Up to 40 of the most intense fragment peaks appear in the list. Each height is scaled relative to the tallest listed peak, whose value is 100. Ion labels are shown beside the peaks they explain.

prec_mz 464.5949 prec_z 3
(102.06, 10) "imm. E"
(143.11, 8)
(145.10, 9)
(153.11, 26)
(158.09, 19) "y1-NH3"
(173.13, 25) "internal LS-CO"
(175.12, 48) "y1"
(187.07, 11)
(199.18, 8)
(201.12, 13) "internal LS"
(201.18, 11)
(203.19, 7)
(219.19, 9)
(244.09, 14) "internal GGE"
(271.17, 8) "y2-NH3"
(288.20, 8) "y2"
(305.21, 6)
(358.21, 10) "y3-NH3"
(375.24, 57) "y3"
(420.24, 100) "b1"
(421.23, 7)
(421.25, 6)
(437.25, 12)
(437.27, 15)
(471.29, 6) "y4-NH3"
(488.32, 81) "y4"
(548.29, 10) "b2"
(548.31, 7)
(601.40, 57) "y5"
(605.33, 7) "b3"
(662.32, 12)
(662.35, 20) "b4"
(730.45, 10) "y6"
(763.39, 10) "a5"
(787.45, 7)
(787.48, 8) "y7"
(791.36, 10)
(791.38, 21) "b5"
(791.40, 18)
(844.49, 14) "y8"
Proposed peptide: [iTRAQ8plex]-DQGGELLSLR
Certainty: 0.99
Other contenders: none close
Calculated monoisotopic mass: 1390.7723 Da
Bond coverage: 9 of 9
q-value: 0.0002
Measured neutral mass: 1390.763 Da
Residues the ladder does not order: none

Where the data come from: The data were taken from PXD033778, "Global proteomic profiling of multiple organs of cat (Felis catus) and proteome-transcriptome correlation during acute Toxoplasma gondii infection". organism=Felis catus. The sample: time: 7 days post-infection. enzyme=trypsin. MS instrument: TripleTOF 5600.